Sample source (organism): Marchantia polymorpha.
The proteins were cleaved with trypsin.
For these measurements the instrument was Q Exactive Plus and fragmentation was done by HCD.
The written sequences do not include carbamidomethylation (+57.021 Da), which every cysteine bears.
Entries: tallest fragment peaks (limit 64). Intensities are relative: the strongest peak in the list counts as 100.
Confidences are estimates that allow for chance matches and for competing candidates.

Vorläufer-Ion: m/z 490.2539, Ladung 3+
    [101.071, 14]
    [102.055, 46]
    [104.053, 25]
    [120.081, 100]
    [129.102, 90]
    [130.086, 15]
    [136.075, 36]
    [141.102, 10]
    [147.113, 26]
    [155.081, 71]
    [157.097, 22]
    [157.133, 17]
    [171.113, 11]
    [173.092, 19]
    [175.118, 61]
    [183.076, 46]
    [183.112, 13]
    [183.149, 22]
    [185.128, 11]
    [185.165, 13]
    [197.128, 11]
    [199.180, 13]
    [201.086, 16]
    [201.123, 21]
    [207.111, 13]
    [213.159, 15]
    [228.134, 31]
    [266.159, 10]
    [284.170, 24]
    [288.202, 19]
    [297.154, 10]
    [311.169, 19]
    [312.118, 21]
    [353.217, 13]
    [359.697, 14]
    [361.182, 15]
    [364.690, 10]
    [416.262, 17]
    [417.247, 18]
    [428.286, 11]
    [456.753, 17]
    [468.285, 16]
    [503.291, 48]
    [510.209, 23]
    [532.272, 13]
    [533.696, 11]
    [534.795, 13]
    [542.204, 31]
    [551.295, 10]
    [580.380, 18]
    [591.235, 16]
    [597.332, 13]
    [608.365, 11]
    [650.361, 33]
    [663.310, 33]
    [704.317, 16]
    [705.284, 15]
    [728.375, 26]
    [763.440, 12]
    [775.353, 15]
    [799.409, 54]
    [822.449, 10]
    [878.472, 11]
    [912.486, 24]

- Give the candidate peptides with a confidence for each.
    EAEAGVLAMEALHK: 99%

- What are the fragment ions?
  147.113 y1; 284.170 y2; 597.332 y5; 728.375 y6; 364.690 y6(2+); 799.409 y7; 912.486 y8; 456.753 y8(2+); 534.795 y10(2+); 201.086 b2; 129.102 y1-18; 130.086 y1-17; 266.159 y2-18; 183.076 b2-18; 312.118 b3-18; 102.055 a1; 173.092 a2; 228.134 internal AGV; 104.053 immonium M

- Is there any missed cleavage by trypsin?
  No.

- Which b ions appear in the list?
  b2.

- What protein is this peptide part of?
  TATA-binding protein-associated factor BTAF1 (Mp_6g18490, A0AAF6BTF4), residues 1703 to 1716 (other genes whose proteins hold it: 1).

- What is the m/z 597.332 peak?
  m/z 597.332 is labelled y5, which refers to the last 5 residues (EALHK), charge 1+.